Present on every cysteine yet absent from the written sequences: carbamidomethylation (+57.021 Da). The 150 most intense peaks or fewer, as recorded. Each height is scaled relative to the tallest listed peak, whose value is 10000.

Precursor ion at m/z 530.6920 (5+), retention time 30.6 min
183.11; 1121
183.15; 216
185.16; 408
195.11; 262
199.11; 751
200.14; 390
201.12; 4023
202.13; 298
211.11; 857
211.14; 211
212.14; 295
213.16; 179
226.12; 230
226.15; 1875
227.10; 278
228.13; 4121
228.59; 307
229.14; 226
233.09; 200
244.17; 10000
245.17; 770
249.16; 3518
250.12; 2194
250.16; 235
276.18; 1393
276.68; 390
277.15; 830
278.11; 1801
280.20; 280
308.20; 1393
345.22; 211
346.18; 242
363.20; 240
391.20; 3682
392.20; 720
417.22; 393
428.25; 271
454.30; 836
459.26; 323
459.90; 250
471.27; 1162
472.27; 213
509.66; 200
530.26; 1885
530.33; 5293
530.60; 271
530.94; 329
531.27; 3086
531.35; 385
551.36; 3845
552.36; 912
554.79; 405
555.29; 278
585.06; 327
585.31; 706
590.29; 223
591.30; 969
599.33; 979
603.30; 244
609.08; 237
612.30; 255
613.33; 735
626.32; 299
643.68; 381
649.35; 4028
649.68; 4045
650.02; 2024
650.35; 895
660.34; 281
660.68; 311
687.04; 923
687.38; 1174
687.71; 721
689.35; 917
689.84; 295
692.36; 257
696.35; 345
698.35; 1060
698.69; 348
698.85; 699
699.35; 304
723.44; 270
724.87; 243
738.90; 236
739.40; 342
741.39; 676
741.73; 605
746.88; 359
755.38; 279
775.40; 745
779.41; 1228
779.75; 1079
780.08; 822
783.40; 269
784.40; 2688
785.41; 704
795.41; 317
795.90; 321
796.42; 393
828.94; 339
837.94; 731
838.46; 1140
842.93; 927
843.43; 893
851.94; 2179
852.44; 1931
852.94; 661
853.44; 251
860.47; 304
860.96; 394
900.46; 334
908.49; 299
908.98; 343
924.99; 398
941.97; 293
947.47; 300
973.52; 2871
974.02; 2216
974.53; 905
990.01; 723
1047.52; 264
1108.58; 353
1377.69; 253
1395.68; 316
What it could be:
#1 TVINYLPEKDRPAGEKDATPPIPK, 99%
PTMs: none
Precursor mass error: +2.4 ppm
Explained intensity: 63%
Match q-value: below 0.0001
Source protein: Peptidase, M16 family (CCNA_03699, A0A0H3CC94)
Protein positions: 450-473
Taxon: Caulobacter vibrioides
Precursor neutral mass: 2648.424 Da
Order taken from the database: T1-V2, D10-K16, A18-T19, P21-I22, P23-K24
Fragment annotation:
b2-H2O: 183.11
internal LP-CO: 183.15
internal VI-CO: 185.16
internal PP: 195.11
internal TP: 199.11
internal IN-CO: 200.14
b2: 201.12
b2 isotope: 202.13
internal LP: 211.14
internal VI: 213.16
internal PAG: 226.12
y2-H2O: 226.15
internal PE: 227.10
internal IN: 228.13
internal IN isotope: 229.14
y2: 244.17
y2 isotope: 245.17
internal YL-CO: 249.16
internal NY-CO: 250.12
internal YL-CO isotope: 250.16
y5++: 276.18
y5++ isotope: 276.68
internal YL: 277.15
internal NY: 278.11
internal PPI: 308.20
internal INY: 391.20
internal INY isotope: 392.20
b4: 428.25
y4: 454.30
y5: 551.36
y5 isotope: 552.36
internal PEKDR: 626.32
y18+++: 649.35
y18+++ isotope: 649.68
y18+++ 2nd isotope: 650.02
y18+++ 3rd isotope: 650.35
y19+++: 687.04
y19+++ isotope: 687.38
y19+++ 2nd isotope: 687.71
y7: 723.44
y20+++: 741.39
y20+++ isotope: 741.73
y21+++: 779.41
y21+++ isotope: 779.75
y21+++ 2nd isotope: 780.08
y15++: 796.42
y8: 838.46
y16++: 860.47
y16++ isotope: 860.96
y17++: 924.99
y18++: 973.52
y18++ isotope: 974.02
y18++ 2nd isotope: 974.53

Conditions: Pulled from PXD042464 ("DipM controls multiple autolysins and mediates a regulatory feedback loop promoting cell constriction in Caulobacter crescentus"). Species of origin: Caulobacter vibrioides. Experimental condition: strain: NA1000 derivative; material: cells; extract: anti-FLAG co-immunoprecipitation after formaldehyde crosslinking. Peptides were produced with trypsin as the protease. The peptide ions were fragmented by HCD; the mass spectrometer was Q Exactive Plus.